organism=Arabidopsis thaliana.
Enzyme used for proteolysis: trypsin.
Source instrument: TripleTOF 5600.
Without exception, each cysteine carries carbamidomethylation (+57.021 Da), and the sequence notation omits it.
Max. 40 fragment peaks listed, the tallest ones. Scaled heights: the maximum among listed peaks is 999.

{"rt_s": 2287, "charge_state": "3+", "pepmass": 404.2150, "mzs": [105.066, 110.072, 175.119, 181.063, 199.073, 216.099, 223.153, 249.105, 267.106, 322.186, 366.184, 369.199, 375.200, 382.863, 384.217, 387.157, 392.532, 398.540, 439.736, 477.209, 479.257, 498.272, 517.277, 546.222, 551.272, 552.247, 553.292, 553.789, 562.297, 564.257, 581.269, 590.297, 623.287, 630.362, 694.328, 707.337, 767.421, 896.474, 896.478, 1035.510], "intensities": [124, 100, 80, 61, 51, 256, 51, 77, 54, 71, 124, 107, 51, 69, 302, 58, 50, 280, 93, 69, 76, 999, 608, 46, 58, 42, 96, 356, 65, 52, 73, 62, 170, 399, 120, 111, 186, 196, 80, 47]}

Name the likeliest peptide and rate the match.
- SQVEHILNDR	99%

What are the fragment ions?
y1: 175.119
y4: 517.277
y5: 630.362
y6: 767.421
y6++: 384.217
y7: 896.474
y8++: 498.272
y9++: 562.297
b2: 216.099
b5: 581.269
y3-NH3: 387.157
y6-H2O++: 375.200
y7-H2O++: 439.736
y9-H2O++: 553.292
y9-NH3++: 553.789
b2-NH3: 199.073
precursor-NH3+++: 398.540
immonium H: 110.072

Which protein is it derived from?
ADP-ribosylation factor GTPase-activating protein AGD3 (AGD3, Q5W7F2), residues 97 to 106; number of other genes with the same peptide: 2.

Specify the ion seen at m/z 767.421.
The peak at m/z 767.421 belongs to y6, i.e. the last 6 residues (HILNDR), charge 1+.

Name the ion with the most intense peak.
At m/z 498.272 the ion is y8++, which denotes the last 8 residues (VEHILNDR), charge 2+.